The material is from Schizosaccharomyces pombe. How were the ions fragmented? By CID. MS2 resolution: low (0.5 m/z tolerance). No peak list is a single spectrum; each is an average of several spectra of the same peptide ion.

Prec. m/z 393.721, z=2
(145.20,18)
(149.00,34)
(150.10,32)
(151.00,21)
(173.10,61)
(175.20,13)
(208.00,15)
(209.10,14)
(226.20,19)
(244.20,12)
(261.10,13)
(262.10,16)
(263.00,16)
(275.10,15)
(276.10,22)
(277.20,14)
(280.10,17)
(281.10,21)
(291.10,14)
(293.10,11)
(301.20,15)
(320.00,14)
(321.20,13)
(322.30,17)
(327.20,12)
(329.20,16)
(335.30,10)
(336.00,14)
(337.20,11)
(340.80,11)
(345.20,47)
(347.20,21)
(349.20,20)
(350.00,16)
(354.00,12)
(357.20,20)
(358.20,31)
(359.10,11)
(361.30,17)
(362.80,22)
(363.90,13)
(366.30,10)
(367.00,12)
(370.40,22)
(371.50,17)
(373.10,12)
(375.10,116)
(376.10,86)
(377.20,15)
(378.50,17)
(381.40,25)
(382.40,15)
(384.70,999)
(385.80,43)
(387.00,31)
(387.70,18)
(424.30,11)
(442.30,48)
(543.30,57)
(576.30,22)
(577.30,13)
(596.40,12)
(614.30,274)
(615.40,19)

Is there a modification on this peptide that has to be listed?
No, none to report.

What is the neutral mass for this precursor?
Subtract 1.00728 from the m/z and multiply the result by 2: 785.427 Da.

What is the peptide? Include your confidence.
1) ATATPTPK (firm)

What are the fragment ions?
b2+ at 173.10; y7++ at 358.20; parent-H2O++ at 384.70; y6+ at 614.30; y6+ isotope at 615.40

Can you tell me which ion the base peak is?
Assignment for m/z 384.70: parent-H2O++, i.e. the whole peptide after loss of water.

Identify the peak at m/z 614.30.
Ion y6+ is the peak at m/z 614.30: the last 6 residues (ATPTPK), charge 1+.

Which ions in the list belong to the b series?
b2.